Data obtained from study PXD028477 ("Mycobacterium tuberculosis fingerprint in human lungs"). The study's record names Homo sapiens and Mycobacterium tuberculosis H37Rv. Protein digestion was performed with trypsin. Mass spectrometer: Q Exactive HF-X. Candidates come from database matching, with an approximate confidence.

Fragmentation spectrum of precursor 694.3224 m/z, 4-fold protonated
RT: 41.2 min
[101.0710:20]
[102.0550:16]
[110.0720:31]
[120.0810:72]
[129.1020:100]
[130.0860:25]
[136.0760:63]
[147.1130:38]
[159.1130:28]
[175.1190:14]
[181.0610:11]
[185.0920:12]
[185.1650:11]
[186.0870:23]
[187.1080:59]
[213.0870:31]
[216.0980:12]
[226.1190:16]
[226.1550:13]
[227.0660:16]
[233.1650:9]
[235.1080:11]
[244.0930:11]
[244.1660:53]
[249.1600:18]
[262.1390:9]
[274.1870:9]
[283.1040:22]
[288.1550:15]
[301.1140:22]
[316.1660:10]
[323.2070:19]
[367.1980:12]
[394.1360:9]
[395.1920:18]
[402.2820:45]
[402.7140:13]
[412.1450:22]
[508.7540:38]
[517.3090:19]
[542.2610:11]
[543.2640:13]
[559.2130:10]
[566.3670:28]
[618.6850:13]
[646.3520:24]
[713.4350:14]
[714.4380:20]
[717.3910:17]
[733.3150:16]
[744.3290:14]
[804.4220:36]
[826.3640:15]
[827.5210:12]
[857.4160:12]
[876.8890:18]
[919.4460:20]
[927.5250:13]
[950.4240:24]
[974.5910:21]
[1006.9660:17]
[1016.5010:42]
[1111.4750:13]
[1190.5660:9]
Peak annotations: y1 (147.1130) | y3 (402.2820) | y4 (517.3090) | y5 (646.3520) | y6 (717.3910) | y7 (804.4220) | y7 2+ (402.7140) | y8 (919.4460) | y9 (1016.5010) | y9 2+ (508.7540) | y11 (1190.5660) | y13 2+ (733.3150) | y14 2+ (826.3640) | y15 2+ (876.8890) | y16 2+ (950.4240) | y17 2+ (1006.9660) | b2 (244.0930) | b3 (301.1140) | y1-H2O (129.1020) | y1-NH3 (130.0860) | y10-H2O 2+ (543.2640) | b2-NH3 (227.0660) | b3-H2O (283.1040) | b4-NH3 (412.1450) | b5-NH3 (559.2130) | b7-H2O (744.3290) | b8-H2O (857.4160) | a1 (101.0710) | a2 (216.0980) | internal SV-CO (159.1130) | internal SP (185.0920) | internal GQ (186.0870) | internal SV (187.1080) | internal PD (213.0870) | internal FS (235.1080) | internal TK[+58.0055] (288.1550) | imm(E) (102.0550) | imm(F) (120.0810)
Sequence: QDGQFSVLFTK[+58.0055]C[+57.0215]DSSPDSAEDVRK
Conf.: likely